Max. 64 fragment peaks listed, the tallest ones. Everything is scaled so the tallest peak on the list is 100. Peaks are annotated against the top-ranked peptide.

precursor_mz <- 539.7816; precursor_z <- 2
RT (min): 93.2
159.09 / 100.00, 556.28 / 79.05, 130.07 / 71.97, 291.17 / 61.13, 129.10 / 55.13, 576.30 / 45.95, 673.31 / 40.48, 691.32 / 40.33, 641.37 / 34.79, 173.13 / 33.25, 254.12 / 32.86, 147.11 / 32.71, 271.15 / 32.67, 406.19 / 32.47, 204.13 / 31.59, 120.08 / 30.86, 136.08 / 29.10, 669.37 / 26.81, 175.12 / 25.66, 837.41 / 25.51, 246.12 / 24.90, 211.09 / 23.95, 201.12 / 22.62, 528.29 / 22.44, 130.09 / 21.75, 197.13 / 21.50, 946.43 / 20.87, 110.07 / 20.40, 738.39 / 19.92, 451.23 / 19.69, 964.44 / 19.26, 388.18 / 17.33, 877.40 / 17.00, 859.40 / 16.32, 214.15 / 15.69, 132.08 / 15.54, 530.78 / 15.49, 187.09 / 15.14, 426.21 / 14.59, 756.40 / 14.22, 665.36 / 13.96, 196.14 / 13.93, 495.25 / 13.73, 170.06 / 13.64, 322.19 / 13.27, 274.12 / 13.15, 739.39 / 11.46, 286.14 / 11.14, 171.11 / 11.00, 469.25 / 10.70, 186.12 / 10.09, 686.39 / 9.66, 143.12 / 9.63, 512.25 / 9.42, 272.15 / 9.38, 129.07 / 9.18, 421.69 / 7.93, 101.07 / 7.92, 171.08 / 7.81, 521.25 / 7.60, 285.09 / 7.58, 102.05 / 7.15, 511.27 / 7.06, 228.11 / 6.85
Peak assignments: 101.07 = a1, 102.05 = immonium E, 120.08 = immonium F, 175.12 = y1, 214.15 = a2, 322.19 = y2, 451.23 = y3, 530.78 = parent-H2O^2, 665.36 = y5, 837.41 = y7
Matches:
1. QIGDTIEFR, probability 80%
Measured neutral mass: 1077.549 Da

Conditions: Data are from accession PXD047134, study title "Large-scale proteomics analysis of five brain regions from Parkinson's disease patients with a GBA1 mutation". The sample was sourced from Homo sapiens. Conditions of this sample: material: brain tissue; clinical group: idiopathic Parkinson's disease. The protease used was trypsin. Spectra from Q Exactive HF, fragmentation method HCD.